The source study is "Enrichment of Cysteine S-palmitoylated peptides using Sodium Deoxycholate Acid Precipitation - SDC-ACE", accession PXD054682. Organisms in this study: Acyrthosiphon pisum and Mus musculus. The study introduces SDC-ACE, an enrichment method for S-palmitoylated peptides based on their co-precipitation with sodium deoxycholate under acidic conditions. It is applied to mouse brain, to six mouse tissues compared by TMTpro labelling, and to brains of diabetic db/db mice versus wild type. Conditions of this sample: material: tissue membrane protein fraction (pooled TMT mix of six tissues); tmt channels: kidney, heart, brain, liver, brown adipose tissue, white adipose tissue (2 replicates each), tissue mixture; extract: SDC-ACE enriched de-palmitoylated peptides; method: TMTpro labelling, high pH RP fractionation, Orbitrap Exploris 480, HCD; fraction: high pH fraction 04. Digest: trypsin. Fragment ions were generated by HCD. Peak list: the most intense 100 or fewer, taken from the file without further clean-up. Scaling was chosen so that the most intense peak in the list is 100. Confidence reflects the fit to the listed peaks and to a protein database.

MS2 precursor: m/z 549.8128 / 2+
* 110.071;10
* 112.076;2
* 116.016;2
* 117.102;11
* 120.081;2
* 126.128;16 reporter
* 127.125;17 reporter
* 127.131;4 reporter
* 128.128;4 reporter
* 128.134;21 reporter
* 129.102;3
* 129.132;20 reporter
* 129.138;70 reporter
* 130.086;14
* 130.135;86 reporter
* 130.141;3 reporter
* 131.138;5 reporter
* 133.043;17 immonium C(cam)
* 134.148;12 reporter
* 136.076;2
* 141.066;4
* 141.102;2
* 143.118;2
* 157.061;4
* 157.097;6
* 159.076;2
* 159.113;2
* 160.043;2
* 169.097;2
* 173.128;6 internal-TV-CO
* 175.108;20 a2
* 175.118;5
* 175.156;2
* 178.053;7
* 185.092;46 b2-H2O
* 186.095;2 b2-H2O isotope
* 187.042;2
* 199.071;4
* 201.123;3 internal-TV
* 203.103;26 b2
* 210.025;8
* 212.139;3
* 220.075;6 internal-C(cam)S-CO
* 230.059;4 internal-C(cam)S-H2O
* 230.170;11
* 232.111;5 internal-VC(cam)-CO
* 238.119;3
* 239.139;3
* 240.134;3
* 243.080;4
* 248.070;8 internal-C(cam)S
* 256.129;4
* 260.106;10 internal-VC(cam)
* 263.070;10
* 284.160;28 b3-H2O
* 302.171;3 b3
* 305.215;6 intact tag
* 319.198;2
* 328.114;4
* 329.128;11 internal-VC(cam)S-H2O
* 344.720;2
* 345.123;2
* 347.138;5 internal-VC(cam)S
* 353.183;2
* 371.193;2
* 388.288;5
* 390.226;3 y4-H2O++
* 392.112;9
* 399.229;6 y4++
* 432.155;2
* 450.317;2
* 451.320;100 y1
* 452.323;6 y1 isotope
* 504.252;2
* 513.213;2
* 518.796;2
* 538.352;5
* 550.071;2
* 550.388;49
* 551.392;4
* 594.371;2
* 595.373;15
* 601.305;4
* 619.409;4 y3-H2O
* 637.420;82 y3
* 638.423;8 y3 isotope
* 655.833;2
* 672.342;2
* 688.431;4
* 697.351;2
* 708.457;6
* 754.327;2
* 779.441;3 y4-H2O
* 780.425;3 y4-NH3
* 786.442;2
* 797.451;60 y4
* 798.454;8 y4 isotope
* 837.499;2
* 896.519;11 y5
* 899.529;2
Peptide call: TTVC(cam)SVK(tmtpro) (confidence 0.80); or anything else (confidence 0.20)
Neutral mass: 1097.611 Da